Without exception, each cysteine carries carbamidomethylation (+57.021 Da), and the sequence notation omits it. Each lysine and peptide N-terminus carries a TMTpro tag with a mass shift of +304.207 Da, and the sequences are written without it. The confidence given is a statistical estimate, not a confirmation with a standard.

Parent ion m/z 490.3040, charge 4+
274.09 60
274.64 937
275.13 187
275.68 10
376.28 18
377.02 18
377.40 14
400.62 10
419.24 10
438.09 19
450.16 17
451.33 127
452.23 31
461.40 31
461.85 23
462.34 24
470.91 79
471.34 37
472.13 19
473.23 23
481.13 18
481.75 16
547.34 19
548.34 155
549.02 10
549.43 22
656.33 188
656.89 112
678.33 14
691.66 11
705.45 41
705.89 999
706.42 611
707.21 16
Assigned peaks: 274.64 is y(2)++ | 451.33 is y(1) | 452.23 is y(1) isotope | 548.34 is y(2) | 656.33 is b(10)++ | 705.45 is b(4) | 705.89 is b(11)++
Likeliest peptide: SIVTLIHEGGVPK (confidence 90%)
Elemental formula: C77[13C]14H154N18[15N]4O24
Calculated monoisotopic mass: 1957.1857 Da
Cleavages seen: 4 of 12
Source protein: 5'-nucleotidase (KY5_3801c, A0A291QAT5)
Residues: 271-283
Precursor neutral mass: 1957.187 Da

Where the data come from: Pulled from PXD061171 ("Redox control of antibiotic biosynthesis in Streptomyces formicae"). Source organism: Streptomyces formicae. Conditions of this sample: material: whole-cell biomass; medium: SFM agar; time: 5 days growth. Protein cleavage by trypsin. Spectra were recorded on Orbitrap Eclipse using CID fragmentation. Fragments were measured at unit resolution, so match them within 0.5 m/z.